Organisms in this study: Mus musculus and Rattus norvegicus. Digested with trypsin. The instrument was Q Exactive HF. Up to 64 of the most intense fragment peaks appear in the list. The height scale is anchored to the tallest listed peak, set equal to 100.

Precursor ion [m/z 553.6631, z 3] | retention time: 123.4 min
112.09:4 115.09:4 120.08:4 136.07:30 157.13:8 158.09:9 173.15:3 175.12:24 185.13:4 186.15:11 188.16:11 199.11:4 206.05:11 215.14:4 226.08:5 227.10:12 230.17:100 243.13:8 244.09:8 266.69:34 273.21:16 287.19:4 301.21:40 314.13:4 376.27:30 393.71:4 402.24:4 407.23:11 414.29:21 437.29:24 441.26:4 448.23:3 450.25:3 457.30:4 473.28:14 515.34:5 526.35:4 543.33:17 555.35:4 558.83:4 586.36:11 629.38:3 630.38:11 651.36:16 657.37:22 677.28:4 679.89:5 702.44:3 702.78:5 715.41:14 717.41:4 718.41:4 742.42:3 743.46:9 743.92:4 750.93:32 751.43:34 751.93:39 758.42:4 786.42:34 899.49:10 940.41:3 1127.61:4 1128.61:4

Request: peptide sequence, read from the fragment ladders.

For the precursor at m/z 553.6631 in charge state 3+, the neutral mass is 1657.967 Da.

From a start of one proton (1.007), the b ions read from the N-terminal end:
b1 301.21: +300.20 = A with the terminal +229.16
b2 414.29: +113.08 = L/I
b3 543.33: +129.04 = E
b4 657.37: +114.04 = N
b5 786.42: +129.05 = E
b6 899.49: +113.07 = L/I
b8 1127.61: +228.12 = tentatively D + L/I, or E + V, order unknown
The gap from the last b ion to the whole peptide (MH+, less water) is 513.35, which corresponds to tentatively K(+229.16) + R, order unknown

The steps fix [TMT6plex]-ALENEL<gap 228.12><gap 513.35>, where a mass stands for residues that they leave open. L is written for L/I.

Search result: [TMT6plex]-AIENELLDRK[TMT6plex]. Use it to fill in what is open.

LD accounts for the 228.12 gap (calc. 228.111).
RK[TMT6plex] accounts for the 513.35 gap (calc. 513.359).
Its calculated mass is 1657.977 Da, and the precursor gives 1657.967.

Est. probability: 99%
Peak assignments:
y1 376.27
y2 2+ 266.69
y5 2+ 437.29
y7 2+ 558.83
y9 2+ 679.89
b1 301.21
b2 414.29
b3 543.33
b4 657.37
b5 786.42
b6 899.49
b8 1127.61
y3-NH3 630.38
y4-NH3 743.46
a1 273.21
a4 629.38
a5 758.42
imm(R-NH3) 112.09
whole tag 230.17
b8 isotope 1128.61